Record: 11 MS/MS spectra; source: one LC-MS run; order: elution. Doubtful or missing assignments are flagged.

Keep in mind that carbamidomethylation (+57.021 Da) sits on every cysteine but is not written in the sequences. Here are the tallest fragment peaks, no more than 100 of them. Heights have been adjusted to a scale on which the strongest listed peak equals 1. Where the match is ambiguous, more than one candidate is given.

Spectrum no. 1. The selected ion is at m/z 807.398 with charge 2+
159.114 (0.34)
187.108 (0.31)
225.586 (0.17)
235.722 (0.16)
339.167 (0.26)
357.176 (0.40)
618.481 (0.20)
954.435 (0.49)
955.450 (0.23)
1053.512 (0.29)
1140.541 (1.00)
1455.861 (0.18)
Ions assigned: 954.435 [y9] | 1053.512 [y10 +V] | 1140.541 [y11 +S] | 187.108 [b2 +SV] | 357.176 [b4-H2O] | 159.114 [a2]
Best candidate: SVSTVSVSQTSTSSEK (probable)
Share of listed intensity explained: 70%
Bond coverage: 4 of 15
Residues the ladder does not order: S1-V2, S3-V5, S8-K16

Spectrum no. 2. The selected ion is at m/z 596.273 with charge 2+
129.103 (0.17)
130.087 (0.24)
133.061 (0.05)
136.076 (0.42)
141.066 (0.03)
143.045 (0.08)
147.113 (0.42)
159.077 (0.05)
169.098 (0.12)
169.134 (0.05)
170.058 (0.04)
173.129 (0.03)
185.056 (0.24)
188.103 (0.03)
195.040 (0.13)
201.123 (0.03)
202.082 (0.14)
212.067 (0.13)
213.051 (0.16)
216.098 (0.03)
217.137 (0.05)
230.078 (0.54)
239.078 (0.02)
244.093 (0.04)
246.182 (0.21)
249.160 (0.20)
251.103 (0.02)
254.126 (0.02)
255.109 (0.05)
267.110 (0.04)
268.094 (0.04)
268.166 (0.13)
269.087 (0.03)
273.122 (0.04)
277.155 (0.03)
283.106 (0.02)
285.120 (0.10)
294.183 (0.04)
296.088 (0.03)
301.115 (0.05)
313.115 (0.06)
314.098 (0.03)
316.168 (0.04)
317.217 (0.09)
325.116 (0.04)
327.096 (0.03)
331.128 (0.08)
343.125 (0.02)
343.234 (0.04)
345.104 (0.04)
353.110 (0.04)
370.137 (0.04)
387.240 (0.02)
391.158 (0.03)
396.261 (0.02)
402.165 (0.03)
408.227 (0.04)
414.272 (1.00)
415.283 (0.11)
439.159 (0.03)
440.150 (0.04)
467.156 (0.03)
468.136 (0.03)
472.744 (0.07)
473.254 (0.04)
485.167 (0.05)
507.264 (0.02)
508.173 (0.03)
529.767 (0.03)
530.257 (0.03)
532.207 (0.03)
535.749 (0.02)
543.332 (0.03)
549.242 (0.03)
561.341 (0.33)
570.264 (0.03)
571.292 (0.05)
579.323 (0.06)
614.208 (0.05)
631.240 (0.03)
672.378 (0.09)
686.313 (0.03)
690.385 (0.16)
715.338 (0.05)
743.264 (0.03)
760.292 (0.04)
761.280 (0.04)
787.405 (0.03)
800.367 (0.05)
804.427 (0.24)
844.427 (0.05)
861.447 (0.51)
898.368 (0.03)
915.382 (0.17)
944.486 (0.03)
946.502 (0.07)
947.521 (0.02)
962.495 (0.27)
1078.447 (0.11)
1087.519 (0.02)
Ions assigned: 147.113 [y1 +K] | 294.183 [y2 +F] | 408.227 [y3 +N] | 571.292 [y4 +Y] | 686.313 [y5 +D] | 800.367 [y6 +N] | 915.382 [y7 +D] | 1078.447 [y8 +Y] | 277.155 [b2 +IY] | 898.368 [b7] | 129.103 [y1-H2O] | 130.087 [y1-NH3] | 249.160 [a2] | 136.076 [imm Y]
Best candidate: IYDNDYNFK (confident)
Share of listed intensity explained: 22%
Bond coverage: 8 of 8
Residues the ladder does not order: none

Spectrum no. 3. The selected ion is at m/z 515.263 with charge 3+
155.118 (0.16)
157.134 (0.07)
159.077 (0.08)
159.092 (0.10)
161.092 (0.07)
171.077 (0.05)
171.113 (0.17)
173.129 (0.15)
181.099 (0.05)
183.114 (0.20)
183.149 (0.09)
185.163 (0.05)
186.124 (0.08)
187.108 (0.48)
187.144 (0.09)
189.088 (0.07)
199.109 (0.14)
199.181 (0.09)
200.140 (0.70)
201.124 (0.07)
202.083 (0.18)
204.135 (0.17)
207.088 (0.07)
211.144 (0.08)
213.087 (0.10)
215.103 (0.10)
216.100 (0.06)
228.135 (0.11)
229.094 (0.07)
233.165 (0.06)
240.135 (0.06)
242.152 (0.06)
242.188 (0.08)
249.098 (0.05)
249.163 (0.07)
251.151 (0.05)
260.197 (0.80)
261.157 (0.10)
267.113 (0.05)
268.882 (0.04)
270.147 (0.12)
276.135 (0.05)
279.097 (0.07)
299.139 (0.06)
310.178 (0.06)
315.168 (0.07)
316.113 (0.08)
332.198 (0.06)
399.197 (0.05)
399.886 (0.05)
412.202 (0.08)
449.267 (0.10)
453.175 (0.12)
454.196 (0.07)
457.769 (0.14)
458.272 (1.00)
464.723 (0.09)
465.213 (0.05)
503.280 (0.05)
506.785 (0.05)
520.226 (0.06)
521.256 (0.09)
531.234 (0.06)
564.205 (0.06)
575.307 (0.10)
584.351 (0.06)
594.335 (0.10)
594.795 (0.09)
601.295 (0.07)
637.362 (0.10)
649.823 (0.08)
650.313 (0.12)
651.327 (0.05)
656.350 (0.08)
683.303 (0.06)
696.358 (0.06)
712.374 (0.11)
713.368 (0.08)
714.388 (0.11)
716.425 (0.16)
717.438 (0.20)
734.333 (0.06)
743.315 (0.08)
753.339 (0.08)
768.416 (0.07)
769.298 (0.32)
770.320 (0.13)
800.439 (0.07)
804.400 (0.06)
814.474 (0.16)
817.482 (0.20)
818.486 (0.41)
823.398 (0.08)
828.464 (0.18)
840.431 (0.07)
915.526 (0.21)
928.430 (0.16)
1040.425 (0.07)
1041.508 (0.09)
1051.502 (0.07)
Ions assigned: no assignments
Best candidate: unidentified

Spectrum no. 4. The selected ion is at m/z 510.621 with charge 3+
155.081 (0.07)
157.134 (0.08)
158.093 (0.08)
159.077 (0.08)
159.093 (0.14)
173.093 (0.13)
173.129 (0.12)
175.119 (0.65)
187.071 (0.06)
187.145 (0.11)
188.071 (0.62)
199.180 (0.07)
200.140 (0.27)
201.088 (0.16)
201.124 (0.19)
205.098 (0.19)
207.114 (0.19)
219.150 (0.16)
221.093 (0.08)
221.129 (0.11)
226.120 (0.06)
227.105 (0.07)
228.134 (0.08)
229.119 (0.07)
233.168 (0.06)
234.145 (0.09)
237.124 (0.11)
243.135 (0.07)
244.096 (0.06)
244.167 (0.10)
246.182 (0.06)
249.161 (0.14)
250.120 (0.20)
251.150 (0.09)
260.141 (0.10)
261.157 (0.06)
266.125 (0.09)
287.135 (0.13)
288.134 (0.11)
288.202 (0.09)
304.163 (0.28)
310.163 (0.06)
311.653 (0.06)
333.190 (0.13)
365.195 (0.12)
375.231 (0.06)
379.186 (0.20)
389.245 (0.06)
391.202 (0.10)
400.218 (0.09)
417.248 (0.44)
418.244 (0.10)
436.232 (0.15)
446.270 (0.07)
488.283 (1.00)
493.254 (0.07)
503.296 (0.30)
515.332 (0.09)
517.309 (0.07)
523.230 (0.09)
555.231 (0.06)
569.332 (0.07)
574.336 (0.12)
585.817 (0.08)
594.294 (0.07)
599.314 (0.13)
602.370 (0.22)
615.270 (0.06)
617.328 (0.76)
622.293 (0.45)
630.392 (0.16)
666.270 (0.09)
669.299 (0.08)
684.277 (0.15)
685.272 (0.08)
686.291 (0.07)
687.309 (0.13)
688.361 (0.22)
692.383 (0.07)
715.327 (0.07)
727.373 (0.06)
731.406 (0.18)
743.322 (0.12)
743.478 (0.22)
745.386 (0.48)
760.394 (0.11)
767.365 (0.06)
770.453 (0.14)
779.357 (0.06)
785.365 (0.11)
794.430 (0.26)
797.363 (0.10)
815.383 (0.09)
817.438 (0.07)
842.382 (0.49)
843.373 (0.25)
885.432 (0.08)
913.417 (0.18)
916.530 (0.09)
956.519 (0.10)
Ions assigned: 175.119 [y1 +R] | 333.190 [y3 +TG] | 446.270 [y4 +L] | 503.296 [y5 +G] | 574.336 [y6 +A] | 760.394 [y8 +AD] | 493.254 [y11++ +GPA] | 602.370 [b6] | 770.453 [b8 +PA] | 956.519 [b10 +AD] | 158.093 [y1-NH3] | 692.383 [y15-H2O++]
Best candidate: KFVLGGPAADAGLTGR (probable)
Share of listed intensity explained: 13%
Bond coverage: 8 of 15
Residues the ladder does not order: K1-G5, P7-A8, A9-D10, T14-G15

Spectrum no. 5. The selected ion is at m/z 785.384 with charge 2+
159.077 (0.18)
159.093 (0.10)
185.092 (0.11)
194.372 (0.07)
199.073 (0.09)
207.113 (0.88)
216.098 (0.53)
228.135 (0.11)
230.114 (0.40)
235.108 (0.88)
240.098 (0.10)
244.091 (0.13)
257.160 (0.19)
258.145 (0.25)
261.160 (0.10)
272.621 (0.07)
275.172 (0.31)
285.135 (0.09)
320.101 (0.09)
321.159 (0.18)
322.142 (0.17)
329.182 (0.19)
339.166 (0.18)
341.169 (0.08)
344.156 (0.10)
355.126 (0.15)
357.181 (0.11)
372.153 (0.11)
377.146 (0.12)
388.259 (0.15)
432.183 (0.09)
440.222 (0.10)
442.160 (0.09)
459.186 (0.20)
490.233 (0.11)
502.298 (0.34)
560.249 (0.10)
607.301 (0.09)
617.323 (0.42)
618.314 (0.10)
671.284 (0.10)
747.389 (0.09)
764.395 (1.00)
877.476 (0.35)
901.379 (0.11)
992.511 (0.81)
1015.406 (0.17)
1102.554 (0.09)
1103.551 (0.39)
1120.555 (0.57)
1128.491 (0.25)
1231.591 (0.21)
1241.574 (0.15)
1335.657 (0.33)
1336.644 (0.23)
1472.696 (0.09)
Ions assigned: 275.172 [y2 +QK] | 388.259 [y3 +L] | 502.298 [y4 +N] | 617.323 [y5 +N(deam)] | 764.395 [y6 +F] | 877.476 [y7 +I] | 992.511 [y8 +D] | 1120.555 [y9 +Q] | 1335.657 [y11 +SQ] | 235.108 [b2 +YA] | 322.142 [b3 +S] | 257.160 [y2-H2O] | 258.145 [y2-NH3] | 1102.554 [y9-H2O] | 1103.551 [y9-NH3] | 1231.591 [y10-NH3] | 432.183 [b4-H2O] | 560.249 [b5-H2O] | 207.113 [a2] | 159.077 [int. AS] | 216.098 [int. SQ] | 228.135 [int. NL] | 244.091 [int. QD] | 261.160 [int. IF] | 344.156 [int. SQQ] | 372.153 [int. QQD] | 377.146 [int. FN(deam)N] | 459.186 [int. SQQD] | 490.233 [int. IFN(deam)N]
Best candidate: YASQQDIFN(deam)NLQK (probable)
Share of listed intensity explained: 72%
Bond coverage: 10 of 12
Residues the ladder does not order: Y1-A2, Q12-K13

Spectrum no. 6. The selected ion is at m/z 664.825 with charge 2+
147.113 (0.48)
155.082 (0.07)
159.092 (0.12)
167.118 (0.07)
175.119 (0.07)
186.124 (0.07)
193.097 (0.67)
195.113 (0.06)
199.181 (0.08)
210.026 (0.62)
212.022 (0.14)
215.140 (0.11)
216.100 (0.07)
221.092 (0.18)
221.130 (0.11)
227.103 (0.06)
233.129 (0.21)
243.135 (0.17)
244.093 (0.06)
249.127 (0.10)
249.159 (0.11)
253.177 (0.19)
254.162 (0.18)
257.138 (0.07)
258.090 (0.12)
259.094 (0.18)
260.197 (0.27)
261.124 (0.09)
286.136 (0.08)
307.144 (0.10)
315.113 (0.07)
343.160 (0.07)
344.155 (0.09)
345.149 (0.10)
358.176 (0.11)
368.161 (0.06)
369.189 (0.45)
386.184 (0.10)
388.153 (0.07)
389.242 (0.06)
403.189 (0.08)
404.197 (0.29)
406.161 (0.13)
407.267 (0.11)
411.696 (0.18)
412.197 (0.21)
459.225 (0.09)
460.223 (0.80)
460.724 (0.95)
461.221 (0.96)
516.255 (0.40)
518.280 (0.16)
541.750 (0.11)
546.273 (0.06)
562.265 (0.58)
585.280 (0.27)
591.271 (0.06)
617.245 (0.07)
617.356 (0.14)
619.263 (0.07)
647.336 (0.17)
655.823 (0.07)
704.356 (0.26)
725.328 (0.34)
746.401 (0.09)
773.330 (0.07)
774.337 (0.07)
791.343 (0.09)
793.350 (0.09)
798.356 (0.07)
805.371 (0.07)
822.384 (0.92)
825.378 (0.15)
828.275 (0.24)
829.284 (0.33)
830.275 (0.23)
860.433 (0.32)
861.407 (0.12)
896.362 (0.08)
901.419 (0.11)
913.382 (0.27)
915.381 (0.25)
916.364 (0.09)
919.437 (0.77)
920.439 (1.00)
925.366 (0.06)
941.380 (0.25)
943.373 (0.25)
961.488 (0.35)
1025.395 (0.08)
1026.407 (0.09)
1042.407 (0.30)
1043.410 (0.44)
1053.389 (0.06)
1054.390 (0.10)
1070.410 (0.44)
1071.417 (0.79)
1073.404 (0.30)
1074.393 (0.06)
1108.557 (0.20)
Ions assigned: 147.113 [y1 +K] | 260.197 [y2 +L] | 389.242 [y3 +E] | 518.280 [y4 +E] | 617.356 [y5 +V] | 746.401 [y6 +E] | 860.433 [y7 +N] | 961.488 [y8 +T] | 1108.557 [y9 +F] | 221.092 [b2 +GY] | 368.161 [b3 +F] | 546.273 [y9-NH3++] | 793.350 [b7-H2O] | 193.097 [a2] | 655.823 [precursor-H2O++]
Best candidate: GYFTNEVEELK (probable)
Share of listed intensity explained: 15%
Bond coverage: 9 of 10
Residues the ladder does not order: G1-Y2

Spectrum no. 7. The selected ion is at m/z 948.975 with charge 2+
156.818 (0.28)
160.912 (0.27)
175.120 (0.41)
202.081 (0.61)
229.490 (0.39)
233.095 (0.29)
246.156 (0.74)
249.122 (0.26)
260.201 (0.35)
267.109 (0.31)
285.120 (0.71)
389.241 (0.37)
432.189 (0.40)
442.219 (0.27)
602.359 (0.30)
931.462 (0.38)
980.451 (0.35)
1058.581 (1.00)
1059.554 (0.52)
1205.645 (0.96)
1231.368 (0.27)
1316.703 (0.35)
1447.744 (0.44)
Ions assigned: 260.201 [y2 +LK] | 389.241 [y3 +E] | 602.359 [y5 +NV] | 1058.581 [y9] | 1205.645 [y10 +F] | 1447.744 [y12 +NQ] | 202.081 [b2 +NS] | 285.120 [b3-H2O] | 432.189 [b4-H2O] | 249.122 [int. TF]
Best candidate: NSTFNQFN(deam)DILNVELK (likely)

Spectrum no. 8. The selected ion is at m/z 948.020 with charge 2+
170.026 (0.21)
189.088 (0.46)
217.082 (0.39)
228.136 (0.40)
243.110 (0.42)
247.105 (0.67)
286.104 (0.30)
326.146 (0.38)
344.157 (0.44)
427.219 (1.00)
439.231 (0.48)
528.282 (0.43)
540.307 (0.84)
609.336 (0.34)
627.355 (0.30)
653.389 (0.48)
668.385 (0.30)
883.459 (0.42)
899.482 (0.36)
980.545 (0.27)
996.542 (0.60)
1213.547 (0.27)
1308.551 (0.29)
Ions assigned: 247.105 [y2 +NN] | 899.482 [y8] | 243.110 [b2 +NQ] | 344.157 [b3 +T] | 528.282 [b5 +IA] | 627.355 [b6 +V] | 883.459 [b8 +QQ] | 996.542 [b9 +L] | 326.146 [b3-H2O] | 439.231 [b4-H2O] | 609.336 [b6-H2O] | 228.136 [int. VQ] | 427.219 [int. PSLE] | 540.307 [int. PSLEI] | 653.389 [int. PSLEII]
Best candidate: NQTIAVQQLPSLEIINN (probable)
Share of listed intensity explained: 75%
Bond coverage: 7 of 16
Residues the ladder does not order: N1-Q2, I4-A5, P10-I15

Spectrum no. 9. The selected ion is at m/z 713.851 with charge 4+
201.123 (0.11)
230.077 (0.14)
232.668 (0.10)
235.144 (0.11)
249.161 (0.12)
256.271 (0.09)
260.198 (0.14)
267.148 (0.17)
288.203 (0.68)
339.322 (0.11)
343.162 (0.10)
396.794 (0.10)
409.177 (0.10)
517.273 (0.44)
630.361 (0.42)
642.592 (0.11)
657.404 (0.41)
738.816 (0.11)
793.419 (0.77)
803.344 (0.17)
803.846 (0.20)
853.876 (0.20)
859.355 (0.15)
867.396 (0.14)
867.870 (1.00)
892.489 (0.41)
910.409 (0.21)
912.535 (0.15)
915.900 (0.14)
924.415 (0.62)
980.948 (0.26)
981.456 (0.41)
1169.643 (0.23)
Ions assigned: 288.203 [y2 +IR] | 517.273 [y4 +ND] | 630.361 [y5 +L] | 793.419 [y6 +Y] | 892.489 [y7 +V] | 230.077 [b2 +NN(deam)] | 867.396 [b8] | 738.816 [b13++] | 803.344 [b14++ +E] | 867.870 [b15++ +E] | 980.948 [b17++ +IL] | 859.355 [b15-NH3++] | 915.900 [b16-NH3++] | 201.123 [int. TV] | 343.162 [int. LND] | 803.846 [b14++ 13C] | 981.456 [b17++ 13C]
Best candidate: NN(deam)NTVSHVIEDHDEEILVYLNDIR (possible); or N(deam)NNTVSHVIEDHDEEILVYLNDIR (unlikely)

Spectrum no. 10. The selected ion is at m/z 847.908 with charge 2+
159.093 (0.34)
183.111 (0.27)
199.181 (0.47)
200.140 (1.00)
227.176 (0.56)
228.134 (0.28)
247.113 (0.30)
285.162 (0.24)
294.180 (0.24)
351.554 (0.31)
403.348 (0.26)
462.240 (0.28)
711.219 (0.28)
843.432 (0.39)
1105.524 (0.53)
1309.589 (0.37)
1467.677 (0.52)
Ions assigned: 294.180 [y2 +FK] | 843.432 [y7] | 1105.524 [y9 +FD] | 1309.589 [y11 +GF] | 1467.677 [y13 +GT] | 228.134 [b2 +NL] | 200.140 [a2]
Best candidate: NLGTGFFDFSN(deam)SLFK (likely)

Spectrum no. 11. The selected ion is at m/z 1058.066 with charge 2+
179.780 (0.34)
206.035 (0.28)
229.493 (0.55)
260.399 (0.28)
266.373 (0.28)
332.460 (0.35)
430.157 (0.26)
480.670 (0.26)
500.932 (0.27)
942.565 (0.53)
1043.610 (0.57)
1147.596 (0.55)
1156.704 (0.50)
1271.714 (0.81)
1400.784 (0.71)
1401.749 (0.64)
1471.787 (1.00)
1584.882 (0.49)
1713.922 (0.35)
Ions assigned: 942.565 [y8] | 1043.610 [y9 +T] | 1156.704 [y10 +L] | 1271.714 [y11 +D] | 1400.784 [y12 +E] | 1471.787 [y13 +A] | 1584.882 [y14 +L] | 1713.922 [y15 +E]
Best candidate: VSSQELAEDLTGIEILLER (probable)
Share of listed intensity explained: 55%
Bond coverage: 8 of 18
Residues the ladder does not order: V1-Q4, G12-R19

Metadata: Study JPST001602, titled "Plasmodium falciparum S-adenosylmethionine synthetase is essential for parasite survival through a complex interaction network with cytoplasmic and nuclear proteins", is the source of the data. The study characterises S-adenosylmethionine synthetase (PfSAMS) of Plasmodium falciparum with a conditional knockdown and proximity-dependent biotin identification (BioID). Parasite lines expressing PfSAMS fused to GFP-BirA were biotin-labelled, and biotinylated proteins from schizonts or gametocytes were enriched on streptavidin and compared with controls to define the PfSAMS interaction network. Recorded for this sample: organism: Plasmodium falciparum; strain: NF54; extract: streptavidin pull-down of biotinylated proteins; method: nanoLC-MS/MS Orbitrap Exploris 480 DDA positive mode. Enzymatic digestion was performed using trypsin. Note that fragmentation was by HCD.